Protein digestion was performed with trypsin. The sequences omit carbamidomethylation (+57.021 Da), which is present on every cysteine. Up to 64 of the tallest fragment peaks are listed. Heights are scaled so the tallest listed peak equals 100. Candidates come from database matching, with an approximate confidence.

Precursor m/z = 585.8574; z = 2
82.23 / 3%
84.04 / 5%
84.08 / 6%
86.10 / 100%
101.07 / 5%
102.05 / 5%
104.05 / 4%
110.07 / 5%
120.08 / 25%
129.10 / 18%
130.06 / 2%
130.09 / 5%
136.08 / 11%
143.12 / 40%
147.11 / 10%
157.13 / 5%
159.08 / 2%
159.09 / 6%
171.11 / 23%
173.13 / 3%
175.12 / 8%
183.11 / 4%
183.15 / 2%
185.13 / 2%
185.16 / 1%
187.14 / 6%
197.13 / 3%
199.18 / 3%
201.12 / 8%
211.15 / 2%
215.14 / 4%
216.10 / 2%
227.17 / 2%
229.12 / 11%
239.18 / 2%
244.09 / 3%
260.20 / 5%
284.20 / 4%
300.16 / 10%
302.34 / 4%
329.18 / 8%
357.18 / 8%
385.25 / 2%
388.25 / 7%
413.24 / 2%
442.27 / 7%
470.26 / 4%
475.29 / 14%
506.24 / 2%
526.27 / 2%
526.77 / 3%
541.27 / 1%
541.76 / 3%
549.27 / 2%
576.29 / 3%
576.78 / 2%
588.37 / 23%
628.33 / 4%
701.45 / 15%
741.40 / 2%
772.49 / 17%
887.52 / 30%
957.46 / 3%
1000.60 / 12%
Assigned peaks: 84.04 = immonium E-H2O, 84.08 = immonium K-NH3, 86.10 = immonium L/I, 102.05 = immonium E, 129.10 = y1-H2O, 130.09 = y1-NH3, 143.12 = a2, 147.11 = y1, 157.13 = int. AI-CO, 171.11 = b2, 185.13 = int. AI, 199.18 = int. LI-CO, 201.12 = y2-NH3, 227.17 = int. LI, 229.12 = int. ID, 284.20 = b3, 300.16 = int. IDA, 329.18 = int. EKA, 413.24 = int. LIDA, 442.27 = a5, 470.26 = b5, 475.29 = y4, 588.37 = y5, 701.45 = y6, 772.49 = y7, 887.52 = y8, 1000.60 = y9
Best match: GLIDAIIEKAK, 99%
Elemental formula: C53H95N13O16
Calculated mass: 1169.7020 Da
Precursor mass error: -1.5 ppm
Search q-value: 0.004
Precursor neutral mass: 1169.700 Da
Cleavage: one end was not made by the enzyme
Stretches of unproven order: G1-L2, E8-A10